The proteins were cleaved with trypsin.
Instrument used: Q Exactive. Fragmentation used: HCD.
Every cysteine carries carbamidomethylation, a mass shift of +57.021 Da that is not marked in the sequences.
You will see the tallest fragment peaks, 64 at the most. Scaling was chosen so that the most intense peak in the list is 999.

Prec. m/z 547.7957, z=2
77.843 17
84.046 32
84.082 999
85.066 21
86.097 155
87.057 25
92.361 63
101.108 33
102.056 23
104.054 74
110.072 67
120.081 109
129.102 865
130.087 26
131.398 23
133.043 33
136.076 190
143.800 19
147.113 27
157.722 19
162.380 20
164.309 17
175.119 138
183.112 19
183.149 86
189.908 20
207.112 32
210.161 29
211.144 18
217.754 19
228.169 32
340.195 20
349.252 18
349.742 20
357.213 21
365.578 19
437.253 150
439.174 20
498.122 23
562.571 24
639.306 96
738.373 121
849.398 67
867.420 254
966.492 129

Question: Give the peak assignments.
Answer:
E-H2O immonium	84.046
K-NH3 immonium	84.082
a1	101.108
E immonium	102.056
Y immonium	136.076
y1	175.119
b2-H2O	210.161
b2-NH3	211.144
b2	228.169
b3	357.213
y3	437.253
y5	639.306
y6	738.373
y7-H2O	849.398
y7	867.420
y8	966.492

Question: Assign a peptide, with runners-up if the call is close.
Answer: KVEVSDYVR, probability 0.99

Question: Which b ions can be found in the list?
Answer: b2 and b3.

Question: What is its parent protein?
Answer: peptidylprolyl isomerase (LOC106570612, A0ABM3CWH6), residues 158 to 166; the same sequence is also encoded elsewhere (other genes: 1).

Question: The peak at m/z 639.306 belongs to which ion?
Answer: At m/z 639.306: y5, corresponding to the last 5 residues (SDYVR), charge 1+.

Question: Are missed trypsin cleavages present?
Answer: 1, after K1.